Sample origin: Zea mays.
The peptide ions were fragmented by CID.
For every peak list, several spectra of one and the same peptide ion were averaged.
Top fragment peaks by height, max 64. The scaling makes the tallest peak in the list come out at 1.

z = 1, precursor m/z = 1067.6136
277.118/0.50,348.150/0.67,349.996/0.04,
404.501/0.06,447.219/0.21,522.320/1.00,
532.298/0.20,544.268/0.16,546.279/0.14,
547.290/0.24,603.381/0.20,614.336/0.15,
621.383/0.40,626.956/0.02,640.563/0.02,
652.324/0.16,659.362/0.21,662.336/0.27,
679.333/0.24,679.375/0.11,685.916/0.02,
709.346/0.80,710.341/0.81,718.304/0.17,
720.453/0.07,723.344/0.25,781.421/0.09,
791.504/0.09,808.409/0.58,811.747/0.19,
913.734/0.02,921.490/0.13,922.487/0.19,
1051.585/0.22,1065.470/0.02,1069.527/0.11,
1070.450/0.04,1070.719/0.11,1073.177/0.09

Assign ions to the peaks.
y4 at 522.32 | b6 at 709.35 | b3 at 348.15 | b7 at 808.41 | b2 at 277.12 | y5 at 621.38 | b4 at 447.22 | b5 at 546.28 | b8 at 921.49 | y7 at 791.50 | y6 at 720.45

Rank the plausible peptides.
FEAVVYVLK (high)

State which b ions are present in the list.
b2, b3, b4, b5, b6, b7 and b8.

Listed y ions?
y4, y5, y6 and y7.